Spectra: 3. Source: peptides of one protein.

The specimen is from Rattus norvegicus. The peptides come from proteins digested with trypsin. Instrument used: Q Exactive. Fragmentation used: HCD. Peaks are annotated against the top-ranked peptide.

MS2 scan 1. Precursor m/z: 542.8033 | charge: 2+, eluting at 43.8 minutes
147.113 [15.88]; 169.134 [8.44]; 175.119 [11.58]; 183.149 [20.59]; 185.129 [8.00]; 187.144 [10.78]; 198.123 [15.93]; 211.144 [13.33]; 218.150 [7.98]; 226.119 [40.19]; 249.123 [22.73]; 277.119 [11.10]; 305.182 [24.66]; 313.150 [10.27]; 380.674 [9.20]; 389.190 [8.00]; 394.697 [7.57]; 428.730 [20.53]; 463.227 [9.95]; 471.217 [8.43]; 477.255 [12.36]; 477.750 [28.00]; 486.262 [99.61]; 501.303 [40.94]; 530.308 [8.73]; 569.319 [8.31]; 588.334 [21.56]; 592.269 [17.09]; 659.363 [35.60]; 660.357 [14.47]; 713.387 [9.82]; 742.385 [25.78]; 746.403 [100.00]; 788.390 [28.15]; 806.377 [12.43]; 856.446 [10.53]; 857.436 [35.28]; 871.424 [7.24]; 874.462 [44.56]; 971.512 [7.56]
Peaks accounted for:
y_1+ +K 147.11
y_2+ +A 218.15
y_3+ +S 305.18
y_5+ +PV 501.30
y_6+ +S 588.33
y_8+ +SA 746.40
y_9+ +Q 874.46
y_10+ +P 971.51
y_10++ 486.26
b_2+ +LP 211.14
y_9-H2O+ 856.45
y_9-NH3+ 857.44
y_9-H2O++ 428.73
y_10-H2O++ 477.26
y_10-NH3++ 477.75
a_2+ 183.15
internal PQ-CO 198.12
internal PQ 226.12
internal PQS 313.15
internal PQSAS 471.22
Proposed sequence: LPQSASPVSAK
Match confidence: 99%
Other candidates: none

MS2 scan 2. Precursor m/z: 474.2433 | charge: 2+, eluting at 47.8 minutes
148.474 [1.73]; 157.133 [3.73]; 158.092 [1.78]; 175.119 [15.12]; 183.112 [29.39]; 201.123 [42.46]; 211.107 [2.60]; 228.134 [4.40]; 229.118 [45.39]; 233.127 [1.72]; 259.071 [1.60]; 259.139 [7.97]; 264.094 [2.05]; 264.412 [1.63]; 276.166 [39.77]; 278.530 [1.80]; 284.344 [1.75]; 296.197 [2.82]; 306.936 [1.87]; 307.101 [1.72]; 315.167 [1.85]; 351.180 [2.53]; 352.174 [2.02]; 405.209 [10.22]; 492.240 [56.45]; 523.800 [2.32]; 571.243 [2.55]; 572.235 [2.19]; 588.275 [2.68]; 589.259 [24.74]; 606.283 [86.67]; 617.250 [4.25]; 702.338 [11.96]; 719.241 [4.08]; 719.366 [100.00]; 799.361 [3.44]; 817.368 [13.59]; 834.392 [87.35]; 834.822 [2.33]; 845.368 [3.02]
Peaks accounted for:
y_1+ +R 175.12
y_2+ +T 276.17
y_3+ +E 405.21
y_4+ +S 492.24
y_5+ +N 606.28
y_6+ +L 719.37
y_7+ +D 834.39
b_2+ +LD 229.12
y_1-NH3+ 158.09
y_2-NH3+ 259.14
y_5-H2O+ 588.28
y_5-NH3+ 589.26
y_6-NH3+ 702.34
y_6-H2O++ 351.18
y_7-NH3+ 817.37
b_2-H2O+ 211.11
a_2+ 201.12
internal LN 228.13
internal LNS 315.17
Proposed sequence: LDLNSETR
Match confidence: 99%
Other candidates: none

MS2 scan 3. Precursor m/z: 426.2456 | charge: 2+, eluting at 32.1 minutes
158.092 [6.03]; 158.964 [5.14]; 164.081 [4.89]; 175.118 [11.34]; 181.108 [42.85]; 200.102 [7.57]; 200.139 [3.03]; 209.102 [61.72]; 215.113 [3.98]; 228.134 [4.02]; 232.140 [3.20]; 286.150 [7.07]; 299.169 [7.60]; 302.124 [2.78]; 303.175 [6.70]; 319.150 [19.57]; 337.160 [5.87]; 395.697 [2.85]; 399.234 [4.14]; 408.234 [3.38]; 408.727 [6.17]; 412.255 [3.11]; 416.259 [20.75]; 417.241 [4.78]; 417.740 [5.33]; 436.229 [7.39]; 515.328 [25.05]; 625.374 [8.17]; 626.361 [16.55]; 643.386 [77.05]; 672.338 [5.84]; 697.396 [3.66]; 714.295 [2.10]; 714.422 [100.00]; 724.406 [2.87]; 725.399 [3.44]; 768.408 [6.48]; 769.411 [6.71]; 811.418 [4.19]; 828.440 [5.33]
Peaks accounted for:
y_1+ +R 175.12
y_2+ +G 232.14
y_3+ +A 303.18
y_4+ +I 416.26
y_5+ +V 515.33
y_6+ +Q 643.39
y_7+ +A 714.42
b_2+ +HA 209.10
b_3+ +Q 337.16
b_4+ +V 436.23
y_1-NH3+ 158.09
y_2-NH3+ 215.11
y_3-NH3+ 286.15
y_4-NH3+ 399.23
y_6-NH3+ 626.36
y_7-NH3+ 697.40
b_3-H2O+ 319.15
a_2+ 181.11
a_4+ 408.23
p-H2O++ 417.24
internal AQ 200.10
internal QV-CO 200.14
internal QV 228.13
internal AQV 299.17
internal AQVI 412.26
Proposed sequence: HAQVIAGR
Match confidence: 99%
Other candidates: none

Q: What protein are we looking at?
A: Protein deacetylase HDAC6 (Hdac6, A0A8I6GM68).

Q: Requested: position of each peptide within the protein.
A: LDLNSETR (73-80), HAQVIAGR (662-669), LPQSASPVSAK (885-895).

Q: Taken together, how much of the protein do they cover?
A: Sequence coverage is 2% (27 of 1183 residues).